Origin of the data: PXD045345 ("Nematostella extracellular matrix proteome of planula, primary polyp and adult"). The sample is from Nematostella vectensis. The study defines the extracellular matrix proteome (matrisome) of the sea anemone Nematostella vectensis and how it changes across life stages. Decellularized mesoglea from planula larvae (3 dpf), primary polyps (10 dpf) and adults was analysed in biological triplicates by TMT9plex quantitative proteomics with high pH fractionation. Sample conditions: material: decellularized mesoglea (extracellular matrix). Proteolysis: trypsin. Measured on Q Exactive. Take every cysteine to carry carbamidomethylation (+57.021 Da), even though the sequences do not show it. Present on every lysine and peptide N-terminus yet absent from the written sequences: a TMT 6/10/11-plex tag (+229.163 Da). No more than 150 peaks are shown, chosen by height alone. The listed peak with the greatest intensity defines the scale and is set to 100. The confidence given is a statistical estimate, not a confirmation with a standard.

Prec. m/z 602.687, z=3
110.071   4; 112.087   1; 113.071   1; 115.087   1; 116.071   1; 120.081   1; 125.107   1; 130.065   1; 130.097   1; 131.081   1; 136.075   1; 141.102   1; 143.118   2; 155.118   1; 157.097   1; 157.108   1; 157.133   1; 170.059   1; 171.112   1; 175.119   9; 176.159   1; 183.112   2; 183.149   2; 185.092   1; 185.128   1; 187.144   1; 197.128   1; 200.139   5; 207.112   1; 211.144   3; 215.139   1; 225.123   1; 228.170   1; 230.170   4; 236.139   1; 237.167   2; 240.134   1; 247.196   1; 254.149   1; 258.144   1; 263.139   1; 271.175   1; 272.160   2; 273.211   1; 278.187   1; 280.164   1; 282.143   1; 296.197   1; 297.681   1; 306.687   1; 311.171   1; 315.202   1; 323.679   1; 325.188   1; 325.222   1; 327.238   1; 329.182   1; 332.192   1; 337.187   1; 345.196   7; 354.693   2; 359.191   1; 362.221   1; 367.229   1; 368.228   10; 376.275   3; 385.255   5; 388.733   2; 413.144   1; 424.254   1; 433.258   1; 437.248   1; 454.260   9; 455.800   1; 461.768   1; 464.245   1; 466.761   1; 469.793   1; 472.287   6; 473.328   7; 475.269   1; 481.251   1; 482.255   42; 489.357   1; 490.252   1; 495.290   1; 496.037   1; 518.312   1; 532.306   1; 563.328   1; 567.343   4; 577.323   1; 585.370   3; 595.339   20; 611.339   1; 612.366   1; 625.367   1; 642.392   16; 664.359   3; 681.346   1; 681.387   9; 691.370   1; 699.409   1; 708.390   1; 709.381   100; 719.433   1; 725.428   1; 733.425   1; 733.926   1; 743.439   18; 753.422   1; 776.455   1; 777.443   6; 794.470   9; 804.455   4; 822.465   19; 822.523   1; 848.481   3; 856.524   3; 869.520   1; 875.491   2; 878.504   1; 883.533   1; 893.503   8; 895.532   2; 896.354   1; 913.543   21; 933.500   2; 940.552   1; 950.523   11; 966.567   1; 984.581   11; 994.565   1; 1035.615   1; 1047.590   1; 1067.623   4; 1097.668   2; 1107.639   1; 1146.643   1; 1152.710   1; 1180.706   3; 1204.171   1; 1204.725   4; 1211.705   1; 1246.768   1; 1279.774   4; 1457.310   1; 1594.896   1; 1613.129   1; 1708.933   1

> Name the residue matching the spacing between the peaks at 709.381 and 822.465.
Peak-to-peak difference 113.084; matches leucine or isoleucine (L/I), residue mass 113.084.

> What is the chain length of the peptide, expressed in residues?
15 residues.

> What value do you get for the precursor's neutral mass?
1805.039 Da [(m/z − 1.00728) × 3].

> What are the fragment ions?
175.12: y1 +R, 385.26: y3 +PL, 472.29: y4 +S, 585.37: y5 +L, 642.39: y6 +G, 743.44: y7 +T, 856.52: y8 +L, 913.54: y9 +G, 984.58: y10 +A, 1097.67: y11 +L, 1211.71: y12 +N, 345.20: b1 +D, 482.26: b2 +H, 595.34: b3 +I, 709.38: b4 +N, 822.47: b5 +L, 893.50: b6 +A, 950.52: b7 +G, 532.31: b8++ +L, 611.34: b10++ +TG, 157.11: y1-H2O, 271.18: y2-NH3, 368.23: y3-NH3, 625.37: y6-NH3, 725.43: y7-H2O, 895.53: y9-H2O, 966.57: y10-H2O, 464.25: b2-H2O, 577.32: b3-H2O, 691.37: b4-H2O, 804.46: b5-H2O, 875.49: b6-H2O, 933.50: b7-NH3, 466.76: b7-H2O++, 1146.64: b9-H2O, 454.26: a2, 567.34: a3, 681.39: a4, 794.47: a5, 143.12: internal-GL-CO, 157.10: internal-SP-CO, 157.13: internal-LA-CO, 171.11: internal-GL, 183.15: internal-PL-CO, 185.09: internal-SP, 185.13: internal-LA, 187.14: internal-LT-CO, 197.13: internal-LT-H2O, 211.14: internal-PL, 215.14: internal-LT, 240.13: internal-GLS-H2O, 254.15: internal-GLT-H2O, 258.14: internal-GLS, 272.16: internal-GLT, 329.18: internal-GLTG, 359.19: internal-TGLS, 110.07: imm(H), 112.09: imm(R-NH3), 230.17: intact tag

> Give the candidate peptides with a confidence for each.
DHINLAGLTGLSPLR (very high, 99%)